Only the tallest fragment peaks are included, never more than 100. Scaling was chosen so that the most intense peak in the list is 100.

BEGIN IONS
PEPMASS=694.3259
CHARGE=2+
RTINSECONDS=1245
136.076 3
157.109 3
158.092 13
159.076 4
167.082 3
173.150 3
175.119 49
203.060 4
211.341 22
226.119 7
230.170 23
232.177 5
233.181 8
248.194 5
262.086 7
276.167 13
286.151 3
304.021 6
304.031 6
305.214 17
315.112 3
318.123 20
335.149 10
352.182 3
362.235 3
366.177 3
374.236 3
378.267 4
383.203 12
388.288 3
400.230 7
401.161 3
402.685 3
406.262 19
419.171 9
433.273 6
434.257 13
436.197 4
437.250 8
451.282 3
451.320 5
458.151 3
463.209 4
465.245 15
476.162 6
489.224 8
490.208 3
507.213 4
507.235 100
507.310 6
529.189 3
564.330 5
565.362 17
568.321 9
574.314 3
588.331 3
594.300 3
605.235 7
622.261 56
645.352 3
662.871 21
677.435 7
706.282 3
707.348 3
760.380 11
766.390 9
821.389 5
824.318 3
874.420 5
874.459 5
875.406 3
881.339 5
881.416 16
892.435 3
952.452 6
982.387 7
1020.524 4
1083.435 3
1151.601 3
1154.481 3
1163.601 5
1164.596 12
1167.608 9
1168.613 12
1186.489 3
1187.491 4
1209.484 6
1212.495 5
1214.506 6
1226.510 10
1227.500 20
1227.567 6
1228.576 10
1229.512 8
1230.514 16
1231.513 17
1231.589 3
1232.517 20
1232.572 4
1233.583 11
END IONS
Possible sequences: {"(+304.21)-TTGSDDATC(+57.02)R": 0.99}
Intensity explained: 41%; Peptide ends: one end was not made by the enzyme
Labelled peaks: 157.11: y1-H2O; 158.09: y1-NH3; 175.12: y1; 305.21: whole tag; 318.12: y2-NH3; 335.15: y2; 378.27: a1; 406.26: b1; 419.17: y3-NH3; 436.20: y3; 489.22: y4-H2O; 490.21: y4-NH3; 507.24: y4; 507.31: b2; 564.33: b3; 605.24: y5-NH3; 622.26: y5; 766.39: b5; 824.32: y7; 881.34: y8; 881.42: b6; 952.45: b7; 982.39: y9

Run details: Species of origin: Rattus norvegicus. Sample conditions: strain: Wistar (RjHan:WI), male; material: liver; fraction: 2. Digestion of the proteins employed trypsin. MS/MS on Q Exactive HF, fragmentation by HCD.